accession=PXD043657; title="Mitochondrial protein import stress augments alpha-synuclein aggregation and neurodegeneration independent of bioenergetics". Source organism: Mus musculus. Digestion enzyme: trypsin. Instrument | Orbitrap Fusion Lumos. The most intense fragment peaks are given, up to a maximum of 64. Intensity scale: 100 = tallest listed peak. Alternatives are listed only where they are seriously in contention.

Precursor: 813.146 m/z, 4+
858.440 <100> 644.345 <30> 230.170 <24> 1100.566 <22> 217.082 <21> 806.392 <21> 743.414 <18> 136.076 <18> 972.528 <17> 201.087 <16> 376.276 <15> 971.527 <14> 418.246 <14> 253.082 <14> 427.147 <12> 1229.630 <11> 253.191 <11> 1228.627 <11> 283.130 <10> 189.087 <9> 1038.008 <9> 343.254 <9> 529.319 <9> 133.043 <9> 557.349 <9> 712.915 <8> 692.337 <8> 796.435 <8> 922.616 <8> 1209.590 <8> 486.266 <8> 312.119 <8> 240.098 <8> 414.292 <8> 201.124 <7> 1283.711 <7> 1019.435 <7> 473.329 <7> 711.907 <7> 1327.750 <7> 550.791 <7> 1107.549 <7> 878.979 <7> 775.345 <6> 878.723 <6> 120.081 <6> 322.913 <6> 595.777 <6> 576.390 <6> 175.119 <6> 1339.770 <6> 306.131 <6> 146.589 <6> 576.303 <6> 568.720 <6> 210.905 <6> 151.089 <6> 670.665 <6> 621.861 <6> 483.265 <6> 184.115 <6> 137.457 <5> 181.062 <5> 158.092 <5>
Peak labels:
306.13,y3 +SEA
343.25,b1 +(+229.16)-L
414.29,b2 +A
529.32,b3 +D
644.35,b4 +D
743.41,b5 +V
858.44,b6 +D
971.53,b7 +L
1100.57,b8 +E
1228.63,b9 +Q
201.09,y2-H2O
133.04,Imm-C(cam)
230.17,tag ion
972.53,b7 isotope
1229.63,b9 isotope
Peptide call: (+229.16)-LADDVDLEQVANETHGHVGADLAALC(+57.02)SEA, probable, 90%
Modifications: a TMT 6/10/11-plex tag on the N-terminus and carbamidomethylation on C26; Calculated monoisotopic mass: 3248.5458 Da; Matched intensity: 43%; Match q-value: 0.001; Protein match: Transitional endoplasmic reticulum ATPase (Vcp, Q01853); Measured neutral mass: 3248.555 Da; Cleavage: one end was not made by the enzyme; Order taken from the database: V10-C26, S27-A29